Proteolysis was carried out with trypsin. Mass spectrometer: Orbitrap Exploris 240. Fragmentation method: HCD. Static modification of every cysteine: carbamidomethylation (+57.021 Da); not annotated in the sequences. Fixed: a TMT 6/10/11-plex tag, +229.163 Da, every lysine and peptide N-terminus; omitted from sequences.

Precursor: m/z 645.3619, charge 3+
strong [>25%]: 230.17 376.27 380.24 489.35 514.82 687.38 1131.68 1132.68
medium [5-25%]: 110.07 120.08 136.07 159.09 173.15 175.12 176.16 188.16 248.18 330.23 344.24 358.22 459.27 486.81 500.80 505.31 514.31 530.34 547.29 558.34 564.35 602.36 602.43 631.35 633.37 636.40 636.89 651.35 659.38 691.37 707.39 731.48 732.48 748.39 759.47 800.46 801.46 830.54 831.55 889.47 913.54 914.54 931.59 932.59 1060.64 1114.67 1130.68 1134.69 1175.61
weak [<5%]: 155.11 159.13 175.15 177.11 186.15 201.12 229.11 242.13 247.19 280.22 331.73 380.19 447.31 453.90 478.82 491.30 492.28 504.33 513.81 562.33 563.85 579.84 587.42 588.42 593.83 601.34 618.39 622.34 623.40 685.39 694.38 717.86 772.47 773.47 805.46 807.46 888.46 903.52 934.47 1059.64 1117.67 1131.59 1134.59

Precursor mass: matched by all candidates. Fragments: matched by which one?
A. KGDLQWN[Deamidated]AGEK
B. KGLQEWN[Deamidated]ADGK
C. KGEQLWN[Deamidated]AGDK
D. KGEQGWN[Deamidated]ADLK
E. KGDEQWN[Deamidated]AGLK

A

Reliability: confident
Peak identities: 159.09 is Imm-W, 230.17 is cleaved tag, 376.27 is y(1), 380.24 is b(3)++, 500.80 is b(5)++, 505.31 is y(2), 562.33 is y(3), 587.42 is b(1), 633.37 is y(4), 651.35 is b(7)++, 731.48 is a(3), 748.39 is y(5), 759.47 is b(3), 934.47 is y(6), 1175.61 is y(8)